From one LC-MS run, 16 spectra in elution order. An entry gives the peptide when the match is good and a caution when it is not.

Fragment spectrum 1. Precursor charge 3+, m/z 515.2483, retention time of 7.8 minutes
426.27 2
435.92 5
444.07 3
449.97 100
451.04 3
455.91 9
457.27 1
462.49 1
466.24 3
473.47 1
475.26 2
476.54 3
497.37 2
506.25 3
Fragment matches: nothing assigned
Best match: [TMT6plex]-DGLPRT[Phospho]PS[Phospho]RR
Certainty: tentative, 60%
Lower-ranked matches: something else - tentative, 40%

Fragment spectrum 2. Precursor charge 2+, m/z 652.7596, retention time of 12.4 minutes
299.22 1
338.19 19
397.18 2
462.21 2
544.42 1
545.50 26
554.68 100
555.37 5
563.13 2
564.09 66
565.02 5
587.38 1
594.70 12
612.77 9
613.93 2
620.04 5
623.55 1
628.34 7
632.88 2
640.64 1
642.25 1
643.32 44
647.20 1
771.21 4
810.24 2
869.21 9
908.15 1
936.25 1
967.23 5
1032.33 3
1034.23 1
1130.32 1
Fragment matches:
ion	m/z
y4	564.09
y2	338.19
b5-H3PO4	869.21
y4 M+1	565.02
b5	967.23
b6-H3PO4	1032.33
b1	397.18
b2-H3PO4	462.21
b6	1130.32
y5-H3PO4	647.20
Best match: [TMT6plex]-S[Phospho]YT[Phospho]PEYR
Certainty: firm, 99%
Precursor error: -3.3 ppm; Protein's organism: Homo sapiens

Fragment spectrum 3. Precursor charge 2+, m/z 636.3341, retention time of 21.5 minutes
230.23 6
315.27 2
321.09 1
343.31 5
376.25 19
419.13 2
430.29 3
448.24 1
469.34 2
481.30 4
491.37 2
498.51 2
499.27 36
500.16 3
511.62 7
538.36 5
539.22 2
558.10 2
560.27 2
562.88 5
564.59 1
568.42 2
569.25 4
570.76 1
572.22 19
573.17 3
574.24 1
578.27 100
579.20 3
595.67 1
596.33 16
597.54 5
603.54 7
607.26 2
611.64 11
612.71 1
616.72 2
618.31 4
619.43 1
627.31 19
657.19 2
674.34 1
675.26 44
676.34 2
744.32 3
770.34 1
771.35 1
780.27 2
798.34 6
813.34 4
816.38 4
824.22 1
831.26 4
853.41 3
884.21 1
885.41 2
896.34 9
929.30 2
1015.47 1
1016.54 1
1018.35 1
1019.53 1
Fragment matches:
ion	m/z
y3	578.27
y4	675.26
b3-H3PO4	499.27
parent-H2O++	627.31
y1	376.25
b4-H3PO4	596.33
b6	896.34
b6-H3PO4	798.34
b1	343.31
a3	569.25
b2	430.29
b3-H3PO4 M+1	500.16
y5-H3PO4	744.32
a1	315.27
Best match: [TMT6plex]-ISS[Phospho]PSDK[TMT6plex]
Certainty: firm, 98%
Precursor error: -3.1 ppm; Protein's organism: Homo sapiens

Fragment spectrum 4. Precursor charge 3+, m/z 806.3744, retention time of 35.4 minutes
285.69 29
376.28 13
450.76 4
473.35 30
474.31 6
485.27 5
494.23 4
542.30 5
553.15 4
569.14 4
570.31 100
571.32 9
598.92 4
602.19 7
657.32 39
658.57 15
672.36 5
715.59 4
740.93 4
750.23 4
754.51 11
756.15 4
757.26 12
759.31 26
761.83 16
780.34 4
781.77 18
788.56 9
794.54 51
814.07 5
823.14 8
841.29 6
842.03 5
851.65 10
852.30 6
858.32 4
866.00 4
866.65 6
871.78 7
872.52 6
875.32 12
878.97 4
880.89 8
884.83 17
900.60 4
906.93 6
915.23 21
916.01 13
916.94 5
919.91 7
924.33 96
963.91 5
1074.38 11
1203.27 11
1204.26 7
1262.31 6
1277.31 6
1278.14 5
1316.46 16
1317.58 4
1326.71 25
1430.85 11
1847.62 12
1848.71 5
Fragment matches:
ion	m/z
y3	570.31
b15++	924.33
y4	657.32
y2	473.35
y3++	285.69
b12++	759.31
y10-NH3	1326.71
b15-H2O++	915.23
b10	1316.46
y1	376.28
b5	757.26
b15	1847.62
b15-H3PO4++	875.32
b8	1074.38
b9	1203.27
y3 M+1	571.32
b14++	880.89
b9 M+1	1204.26
b9++	602.19
b14-H2O++	871.78
y2 M+1	474.31
b16-H2O++	963.91
b15 M+1	1848.71
y10++	672.36
b12-H2O++	750.23
y7++	494.23
b9-H3PO4++	553.15
b6	858.32
b10 M+1	1317.58
y6++	450.76
y12++	780.34
y9-H2O++	598.92
Best match: [TMT6plex]-SAS[Phospho]SDTSEELNSQDSPPK[TMT6plex]
Certainty: tentative, 45%
Lower-ranked matches: [TMT6plex]-SASS[Phospho]DTSEELNSQDSPPK[TMT6plex] - speculative, 35%; [TMT6plex]-S[Phospho]ASSDTSEELNSQDSPPK[TMT6plex] - speculative, 15%
Protein's organism: Homo sapiens

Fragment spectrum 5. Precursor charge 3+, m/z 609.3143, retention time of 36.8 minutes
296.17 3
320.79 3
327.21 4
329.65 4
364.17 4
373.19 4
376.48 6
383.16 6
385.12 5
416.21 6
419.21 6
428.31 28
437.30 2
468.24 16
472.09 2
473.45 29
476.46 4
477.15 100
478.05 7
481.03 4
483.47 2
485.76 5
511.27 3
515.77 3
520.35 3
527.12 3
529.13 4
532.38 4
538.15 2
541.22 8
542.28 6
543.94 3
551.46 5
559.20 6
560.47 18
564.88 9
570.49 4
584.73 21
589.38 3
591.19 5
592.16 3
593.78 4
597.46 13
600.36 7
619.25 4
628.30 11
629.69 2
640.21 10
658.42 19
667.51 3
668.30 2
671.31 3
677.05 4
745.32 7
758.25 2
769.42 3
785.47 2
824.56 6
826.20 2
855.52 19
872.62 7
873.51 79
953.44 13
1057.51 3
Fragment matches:
ion	m/z
y6++	477.15
b6	873.51
y2	473.45
y6-H3PO4++ or b6-H2O++	428.31
y8++ or b9-H2O++	584.73
b4	658.42
y6-H3PO4 or b6-H2O	855.52
y6-H2O++	468.24
y6	953.44
b10-H3PO4++	628.30
y3	640.21
y7++ or b3-H2O	541.22
b5	745.32
b3	559.20
b8	1057.51
y4	769.42
y4-H3PO4	671.31
Best match: [TMT6plex]-VETVSQPSES[Phospho]PK[TMT6plex]
Certainty: firm, 99%
Precursor error: -3.6 ppm; Protein's organism: Homo sapiens

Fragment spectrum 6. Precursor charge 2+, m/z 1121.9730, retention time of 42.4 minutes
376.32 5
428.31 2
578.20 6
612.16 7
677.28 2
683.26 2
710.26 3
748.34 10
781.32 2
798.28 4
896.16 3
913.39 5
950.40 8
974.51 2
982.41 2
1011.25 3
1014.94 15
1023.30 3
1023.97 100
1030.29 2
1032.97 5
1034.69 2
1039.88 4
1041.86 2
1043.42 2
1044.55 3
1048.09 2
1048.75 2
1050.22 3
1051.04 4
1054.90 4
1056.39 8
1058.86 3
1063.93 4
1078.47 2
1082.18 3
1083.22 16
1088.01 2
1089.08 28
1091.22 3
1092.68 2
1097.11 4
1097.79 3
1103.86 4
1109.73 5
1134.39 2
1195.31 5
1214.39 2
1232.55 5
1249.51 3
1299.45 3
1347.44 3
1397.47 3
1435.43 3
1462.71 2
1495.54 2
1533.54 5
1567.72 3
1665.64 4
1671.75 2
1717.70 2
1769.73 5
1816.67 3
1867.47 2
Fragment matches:
ion	m/z
y5	748.34
y7	950.40
b4-H3PO4	612.16
y3	578.20
y1	376.32
y12	1533.54
b7-H3PO4	913.39
y9	1232.55
b15-H3PO4	1769.73
b9-H3PO4	1195.31
b6-H3PO4	798.28
b13	1665.64
b7	1011.25
b11-H3PO4	1397.47
b6	896.16
b4	710.26
b13-H3PO4	1567.72
y10-H3PO4	1249.51
y10	1347.44
y15-H3PO4	1816.67
y12-H3PO4	1435.43
b11	1495.54
y14-H3PO4	1717.70
b2	428.31
b5	781.32
b5-H3PO4	683.26
y4	677.28
y9-H3PO4	1134.39
y9-H2O	1214.39
Best match: [TMT6plex]-VVS[Phospho]DADDS[Phospho]DSDAVSDK[TMT6plex]
Certainty: good, 90%
Lower-ranked matches: [TMT6plex]-VVS[Phospho]DADDSDS[Phospho]DAVSDK[TMT6plex] - speculative, 5%
Precursor error: -0.8 ppm; Protein's organism: Homo sapiens

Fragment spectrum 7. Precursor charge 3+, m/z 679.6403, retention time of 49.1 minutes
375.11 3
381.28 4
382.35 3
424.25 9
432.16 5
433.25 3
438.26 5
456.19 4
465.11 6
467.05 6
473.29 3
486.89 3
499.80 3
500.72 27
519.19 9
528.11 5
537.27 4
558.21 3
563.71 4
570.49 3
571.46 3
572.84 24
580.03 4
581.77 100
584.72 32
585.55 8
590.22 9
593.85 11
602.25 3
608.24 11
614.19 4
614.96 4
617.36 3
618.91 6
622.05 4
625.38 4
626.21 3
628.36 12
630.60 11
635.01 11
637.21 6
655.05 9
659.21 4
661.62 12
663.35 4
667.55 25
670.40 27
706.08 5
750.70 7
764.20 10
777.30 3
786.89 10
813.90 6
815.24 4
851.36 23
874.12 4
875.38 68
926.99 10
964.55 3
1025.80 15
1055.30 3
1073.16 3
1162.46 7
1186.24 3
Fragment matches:
ion	m/z
y11++	581.77
b5	875.38
b8-H2O++	584.72
y11-H2O++	572.84
y8	851.36
b9-H2O++	628.36
b8++	593.85
y7	764.20
y5	590.22
y4	519.19
y11	1162.46
y6-H2O	659.21
a2	456.19
y9	964.55
Best match: [TMT6plex]-SS[Phospho]T[Phospho]PLPTISSSAENTR
Certainty: speculative, 35%
Lower-ranked matches: [TMT6plex]-S[Phospho]S[Phospho]TPLPTISSSAENTR - speculative, 35%; [TMT6plex]-S[Phospho]ST[Phospho]PLPTISSSAENTR - speculative, 25%
Protein's organism: Homo sapiens

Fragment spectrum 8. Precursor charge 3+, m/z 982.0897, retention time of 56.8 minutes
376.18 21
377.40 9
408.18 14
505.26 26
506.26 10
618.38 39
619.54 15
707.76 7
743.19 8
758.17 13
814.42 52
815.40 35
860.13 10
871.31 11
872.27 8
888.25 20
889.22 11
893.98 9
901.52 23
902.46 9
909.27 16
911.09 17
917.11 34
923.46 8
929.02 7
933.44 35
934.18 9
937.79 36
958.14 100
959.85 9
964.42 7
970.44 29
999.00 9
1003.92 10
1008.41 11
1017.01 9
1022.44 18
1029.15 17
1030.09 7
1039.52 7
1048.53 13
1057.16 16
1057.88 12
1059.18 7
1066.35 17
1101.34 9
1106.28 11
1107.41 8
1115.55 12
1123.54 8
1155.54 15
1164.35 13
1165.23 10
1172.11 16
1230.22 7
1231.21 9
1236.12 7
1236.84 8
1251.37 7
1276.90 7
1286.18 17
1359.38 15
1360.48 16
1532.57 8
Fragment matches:
ion	m/z
y5	814.42
y3	618.38
y5 M+1	815.40
y2	505.26
y6	901.52
y1	376.18
b16++	1022.44
b17++	1066.35
b10 M+1	1360.48
b10	1359.38
y3 M+1	619.54
b19++	1164.35
y2 M+1	506.26
b17-H3PO4++	1017.01
b8	1101.34
y6 M+1	902.46
y10++	707.76
b21-H3PO4++	1236.12
Best match: [TMT6plex]-SSSNDS[Phospho]VDEETAES[Phospho]DTSPVLEK[TMT6plex]
Certainty: speculative, 25%
Lower-ranked matches: [TMT6plex]-SS[Phospho]SNDSVDEETAES[Phospho]DTSPVLEK[TMT6plex] - speculative, 20%; [TMT6plex]-SSS[Phospho]NDSVDEETAES[Phospho]DTSPVLEK[TMT6plex] - speculative, 20%; [TMT6plex]-S[Phospho]SSNDSVDEETAES[Phospho]DTSPVLEK[TMT6plex] - speculative, 5%; something else - speculative, 30%

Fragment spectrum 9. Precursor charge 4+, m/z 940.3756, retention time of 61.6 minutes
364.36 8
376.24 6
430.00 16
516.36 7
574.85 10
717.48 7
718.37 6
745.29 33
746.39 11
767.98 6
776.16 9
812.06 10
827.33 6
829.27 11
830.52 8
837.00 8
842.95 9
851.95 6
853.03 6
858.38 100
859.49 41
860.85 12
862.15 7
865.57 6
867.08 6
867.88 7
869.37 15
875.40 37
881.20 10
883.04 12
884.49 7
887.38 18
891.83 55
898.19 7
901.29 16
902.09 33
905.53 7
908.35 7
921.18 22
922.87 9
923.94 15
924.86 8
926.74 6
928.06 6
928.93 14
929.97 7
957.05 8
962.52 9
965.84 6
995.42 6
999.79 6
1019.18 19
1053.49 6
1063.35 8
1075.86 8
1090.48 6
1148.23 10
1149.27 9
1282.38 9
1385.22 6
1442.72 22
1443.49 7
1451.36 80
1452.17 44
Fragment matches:
ion	m/z
b8	858.38
y24++	1451.36
b8 M+1	859.49
b7	745.29
y8	1019.18
b7 M+1	746.39
y9	1148.23
y9++	574.85
y9 M+1	1149.27
y6	776.16
y18++	1075.86
b4	516.36
y16-H2O++	965.84
Best match: [TMT6plex]-GASAATGIPLES[Phospho]DEDSNDNDNDIENENC[Carbamidomethyl]MHTN
Certainty: fair, 65%
Lower-ranked matches: [TMT6plex]-GASAATGIPLESDEDS[Phospho]NDNDNDIENENC[Carbamidomethyl]MHTN - speculative, 25%; something else - speculative, 10%
Protein's organism: Homo sapiens

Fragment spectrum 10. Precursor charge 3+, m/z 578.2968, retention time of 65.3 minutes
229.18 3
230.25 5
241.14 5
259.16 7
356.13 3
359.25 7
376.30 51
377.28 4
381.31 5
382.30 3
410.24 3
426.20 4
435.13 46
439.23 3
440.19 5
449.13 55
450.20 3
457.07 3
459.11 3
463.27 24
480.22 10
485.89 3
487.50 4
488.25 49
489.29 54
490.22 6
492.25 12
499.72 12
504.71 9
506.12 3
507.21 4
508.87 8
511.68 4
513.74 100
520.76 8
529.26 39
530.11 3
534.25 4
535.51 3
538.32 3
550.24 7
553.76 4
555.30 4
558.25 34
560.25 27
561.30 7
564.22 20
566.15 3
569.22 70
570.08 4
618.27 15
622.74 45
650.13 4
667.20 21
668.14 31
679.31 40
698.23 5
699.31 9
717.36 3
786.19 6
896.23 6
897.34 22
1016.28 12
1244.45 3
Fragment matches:
ion	m/z
y2	489.29
y1	376.30
b5-H2O++	435.13
b8++	622.74
b9++	679.31
b7++	558.25
y3	618.27
b6	1016.28
b6-H2O++	499.72
y4-H2O	699.31
b6++	508.87
b4	786.19
y2 M+1	490.22
y1 M+1	377.28
b8	1244.45
y4	717.36
Best match: [TMT6plex]-SPEY[Phospho]TEVELK[TMT6plex]
Certainty: fair, 75%
Lower-ranked matches: [TMT6plex]-S[Phospho]PEYTEVELK[TMT6plex] - speculative, 10%; something else - speculative, 15%
Protein's organism: Homo sapiens

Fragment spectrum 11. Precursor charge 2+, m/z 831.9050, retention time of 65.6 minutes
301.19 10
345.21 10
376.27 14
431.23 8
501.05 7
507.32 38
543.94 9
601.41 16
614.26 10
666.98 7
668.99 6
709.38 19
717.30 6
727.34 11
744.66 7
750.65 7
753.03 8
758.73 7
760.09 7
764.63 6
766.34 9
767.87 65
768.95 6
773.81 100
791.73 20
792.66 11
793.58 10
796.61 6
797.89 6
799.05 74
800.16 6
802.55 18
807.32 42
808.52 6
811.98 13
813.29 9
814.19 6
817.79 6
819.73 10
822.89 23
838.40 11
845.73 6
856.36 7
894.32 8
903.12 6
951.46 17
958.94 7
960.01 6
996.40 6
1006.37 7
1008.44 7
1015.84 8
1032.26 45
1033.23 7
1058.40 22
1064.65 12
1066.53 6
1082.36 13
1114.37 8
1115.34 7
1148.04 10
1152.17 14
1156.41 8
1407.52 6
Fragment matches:
ion	m/z
b5-H2O	807.32
y2	507.32
parent-H2O++	822.89
b8-H3PO4	1058.40
y4	709.38
y6	951.46
y1	376.27
y7	1064.65
b5-H3PO4	727.34
y5	838.40
b4-H3PO4	614.26
b1	345.21
b8	1156.41
b6-H3PO4	856.36
Best match: [TMT6plex]-DSS[Phospho]LLESDMK[TMT6plex]
Certainty: tentative, 55%
Lower-ranked matches: [TMT6plex]-DS[Phospho]SLLESDMK[TMT6plex] - tentative, 40%
Protein's organism: Homo sapiens

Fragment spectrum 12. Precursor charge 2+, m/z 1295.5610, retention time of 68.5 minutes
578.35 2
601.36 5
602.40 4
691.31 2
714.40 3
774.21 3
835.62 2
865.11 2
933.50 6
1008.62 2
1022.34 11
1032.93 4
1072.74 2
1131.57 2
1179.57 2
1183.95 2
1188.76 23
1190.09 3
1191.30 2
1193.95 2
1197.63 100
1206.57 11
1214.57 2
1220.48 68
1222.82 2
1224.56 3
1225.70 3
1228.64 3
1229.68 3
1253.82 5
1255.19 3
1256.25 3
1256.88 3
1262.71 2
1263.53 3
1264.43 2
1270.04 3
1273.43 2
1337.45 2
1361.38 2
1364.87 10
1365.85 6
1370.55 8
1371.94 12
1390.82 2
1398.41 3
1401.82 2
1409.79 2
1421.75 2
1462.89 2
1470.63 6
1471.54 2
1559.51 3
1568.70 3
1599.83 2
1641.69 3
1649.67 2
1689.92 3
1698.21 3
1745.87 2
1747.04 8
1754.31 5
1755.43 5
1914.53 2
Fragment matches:
ion	m/z
b6	1022.34
y6	933.50
y11-H3PO4	1470.63
b9-H3PO4	1263.53
y11	1568.70
b11-H3PO4	1559.51
b9	1361.38
y4	691.31
y11-H3PO4 M+1	1471.54
b9-H3PO4 M+1	1264.43
y3	578.35
y8-H3PO4	1131.57
Best match: [TMT6plex]-NDREYDS[Phospho]GDT[Phospho]DEIIAMK[TMT6plex]
Certainty: good, 90%
Precursor error: -1.5 ppm; Protein's organism: Homo sapiens

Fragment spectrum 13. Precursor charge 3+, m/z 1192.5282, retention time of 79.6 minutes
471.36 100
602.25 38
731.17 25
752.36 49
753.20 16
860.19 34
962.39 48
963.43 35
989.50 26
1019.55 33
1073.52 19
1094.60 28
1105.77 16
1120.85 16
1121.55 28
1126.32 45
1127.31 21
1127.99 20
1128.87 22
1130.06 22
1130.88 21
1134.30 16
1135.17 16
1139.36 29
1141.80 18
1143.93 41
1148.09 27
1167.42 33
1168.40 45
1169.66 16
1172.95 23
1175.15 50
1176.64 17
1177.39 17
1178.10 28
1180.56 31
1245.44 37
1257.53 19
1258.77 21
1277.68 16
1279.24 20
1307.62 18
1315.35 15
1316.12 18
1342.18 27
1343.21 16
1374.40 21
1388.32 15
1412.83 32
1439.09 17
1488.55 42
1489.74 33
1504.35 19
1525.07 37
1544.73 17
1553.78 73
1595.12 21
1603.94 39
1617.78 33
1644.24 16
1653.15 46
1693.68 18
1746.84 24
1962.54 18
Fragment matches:
ion	m/z
b2	471.36
y11	1175.15
b5	752.36
b7	962.39
b30++	1653.15
b13	1488.55
b30-H3PO4++	1603.94
y6	602.25
b10	1245.44
b28-H3PO4++	1525.07
b7 M+1	963.43
y8	860.19
b8	1019.55
b13 M+1	1489.74
b14	1617.78
y27++	1412.83
b22-H3PO4++	1180.56
y12	1342.18
y9	989.50
y7	731.17
b15	1746.84
b25-H3PO4++	1374.40
y24++	1279.24
y29++ or y30-H3PO4++	1504.35
y25++	1307.62
b26-H3PO4++	1439.09
b5 M+1	753.20
y12 M+1	1343.21
y13-H3PO4	1315.35
Best match: [TMT6plex]-LQPPSPLGPEGSVEESEAEAS[Phospho]GEEEEGDGTPR
Certainty: tentative, 60%
Lower-ranked matches: [TMT6plex]-LQPPSPLGPEGSVEES[Phospho]EAEASGEEEEGDGTPR - speculative, 35%
Protein's organism: Homo sapiens

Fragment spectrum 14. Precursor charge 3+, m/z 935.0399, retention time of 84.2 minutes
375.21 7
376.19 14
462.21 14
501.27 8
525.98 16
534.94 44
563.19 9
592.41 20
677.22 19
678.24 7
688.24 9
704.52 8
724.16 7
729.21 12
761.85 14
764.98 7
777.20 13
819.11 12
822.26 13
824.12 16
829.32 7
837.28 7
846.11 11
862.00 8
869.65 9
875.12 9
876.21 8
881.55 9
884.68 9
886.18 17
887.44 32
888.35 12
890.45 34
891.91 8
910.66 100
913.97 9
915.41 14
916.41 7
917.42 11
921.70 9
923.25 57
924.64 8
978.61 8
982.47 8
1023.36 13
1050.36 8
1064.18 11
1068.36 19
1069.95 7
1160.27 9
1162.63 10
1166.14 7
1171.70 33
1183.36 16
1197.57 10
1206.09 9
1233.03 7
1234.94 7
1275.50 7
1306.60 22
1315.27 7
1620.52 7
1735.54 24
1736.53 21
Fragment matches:
ion	m/z
y9++	534.94
b18++	1171.70
b13	1735.54
b13 M+1	1736.53
y10++	592.41
y6	677.22
y9	1068.36
y7	824.12
y10	1183.36
y4	462.21
b12-H3PO4++	761.85
b5	777.20
y14++	822.26
b13-H3PO4++	819.11
b16++	1064.18
b19-H2O++	1206.09
y5	563.19
b8	1160.27
y9-H2O	1050.36
b11-H3PO4++	704.52
b3	501.27
b12	1620.52
y13++	764.98
b21++	1315.27
b9	1275.50
y6 M+1	678.24
y3	375.21
Best match: [TMT6plex]-GVDFES[Phospho]SEDDDDDPFM[Oxidation]NTSSLR
Certainty: tentative, 55%
Lower-ranked matches: [TMT6plex]-GVDFESS[Phospho]EDDDDDPFM[Oxidation]NTSSLR - tentative, 45%
Protein's organism: Homo sapiens

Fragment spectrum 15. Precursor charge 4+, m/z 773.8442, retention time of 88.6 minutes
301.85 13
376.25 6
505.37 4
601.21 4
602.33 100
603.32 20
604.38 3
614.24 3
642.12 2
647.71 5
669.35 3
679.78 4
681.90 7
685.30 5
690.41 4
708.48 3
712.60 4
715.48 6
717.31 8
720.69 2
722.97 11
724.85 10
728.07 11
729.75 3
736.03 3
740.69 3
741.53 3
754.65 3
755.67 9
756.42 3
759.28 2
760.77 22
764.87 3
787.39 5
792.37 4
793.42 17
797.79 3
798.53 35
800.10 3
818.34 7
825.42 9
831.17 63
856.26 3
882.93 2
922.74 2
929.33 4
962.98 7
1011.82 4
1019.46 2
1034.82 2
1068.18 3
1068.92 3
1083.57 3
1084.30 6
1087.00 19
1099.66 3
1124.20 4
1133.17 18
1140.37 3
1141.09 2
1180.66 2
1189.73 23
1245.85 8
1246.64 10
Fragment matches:
ion	m/z
y3	602.33
b18++	1189.73
y3 M+1	603.32
b17++	1133.17
y3++	301.85
b20-H3PO4++ or b19++	1245.85
b12++	818.34
b15-H3PO4++	962.98
y4	715.48
y1	376.25
b5	685.30
y2	505.37
b15++	1011.82
b7	929.33
b4	614.24
b16-H3PO4++	1019.46
b13++	882.93
Best match: [TMT6plex]-AQGQADES[Phospho]S[Phospho]ENEEEEIELIPEK[TMT6plex]
Certainty: good, 90%
Precursor error: -2.9 ppm; Protein's organism: Homo sapiens

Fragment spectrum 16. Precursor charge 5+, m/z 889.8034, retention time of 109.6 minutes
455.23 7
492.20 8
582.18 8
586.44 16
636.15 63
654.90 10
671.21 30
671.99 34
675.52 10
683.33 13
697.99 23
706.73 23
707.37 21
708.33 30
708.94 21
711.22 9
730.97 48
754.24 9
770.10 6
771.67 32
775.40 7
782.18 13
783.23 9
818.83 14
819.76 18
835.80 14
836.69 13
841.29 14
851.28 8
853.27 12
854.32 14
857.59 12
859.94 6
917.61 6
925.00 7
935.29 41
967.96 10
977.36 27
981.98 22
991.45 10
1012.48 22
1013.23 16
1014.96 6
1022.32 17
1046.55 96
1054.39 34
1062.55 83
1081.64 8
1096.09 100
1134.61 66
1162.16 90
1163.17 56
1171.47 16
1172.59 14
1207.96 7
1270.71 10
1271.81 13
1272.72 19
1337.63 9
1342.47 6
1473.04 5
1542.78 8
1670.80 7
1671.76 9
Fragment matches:
ion	m/z
y20++	1162.16
y16++	935.29
b13++	771.67
b9++	586.44
b9	1171.47
b9 M+1	1172.59
b5	683.33
y17++	991.45
b10	1270.71
b24++	1337.63
b14 M+1	1671.76
b14	1670.80
Best match: [TMT6plex]-LGLGIDEDEVAAEEPNAAVPDEIPPLEGDEDAS[Phospho]RMEEVD
Certainty: tentative, 60%
Lower-ranked matches: something else - tentative, 40%

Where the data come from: The sample is from Homo sapiens. Nuclear/cytosolic fractionation; LysC/trypsin digestion, TMT labelling and pooling, Fe-NTA phosphopeptide enrichment, high-pH reversed-phase fractionation (6 fractions); nanoLC on Accucore150 C18, Orbitrap Fusion Lumos, SPS-MS3 TMT. Sample conditions: strain: HEK293T; material: cells; extract: phosphopeptide enrichment (Fe-NTA); fraction: 2. The protease here was trypsin. Instrument and fragmentation method: Orbitrap Fusion Lumos, CID. Fragment tolerance: 0.5 m/z.